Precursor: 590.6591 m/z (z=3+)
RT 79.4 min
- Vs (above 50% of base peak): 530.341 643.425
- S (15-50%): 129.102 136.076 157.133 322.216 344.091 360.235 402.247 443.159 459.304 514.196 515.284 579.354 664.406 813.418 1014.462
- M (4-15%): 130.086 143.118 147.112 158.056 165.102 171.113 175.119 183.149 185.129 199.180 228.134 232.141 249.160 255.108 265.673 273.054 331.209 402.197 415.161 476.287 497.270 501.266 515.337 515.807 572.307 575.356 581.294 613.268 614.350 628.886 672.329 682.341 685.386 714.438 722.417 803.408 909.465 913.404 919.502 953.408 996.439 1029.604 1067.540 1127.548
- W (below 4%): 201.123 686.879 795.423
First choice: C[+39.9949]EAVAVKGDTILAVGRK
Confidence: moderate
Measured neutral mass: 1768.955 Da
Fragment ions: 129.10 = y1-H2O, 130.09 = y1-NH3, 143.12 = int AV-CO, 147.11 = y1, 157.13 = int LA-CO, 171.11 = int AV, 185.13 = int LA, 228.13 = int AVG, 265.67 = y5^2+, 273.05 = b2, 322.22 = y6^2+, 344.09 = b3, 360.24 = y3, 402.20 = int KGDT, 415.16 = a4, 443.16 = b4, 459.30 = y4, 514.20 = b5, 530.34 = y5, 579.35 = y11^2+, 613.27 = b6, 628.89 = y12^2+, 643.43 = y6, 664.41 = y13^2+, 913.40 = b9, 996.44 = b10-H2O, 1014.46 = b10, 1029.60 = y10, 1127.55 = b11

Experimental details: Sample species: Nematostella vectensis. Digestion: trypsin. The spectra come from Q Exactive, and fragmentation was by HCD.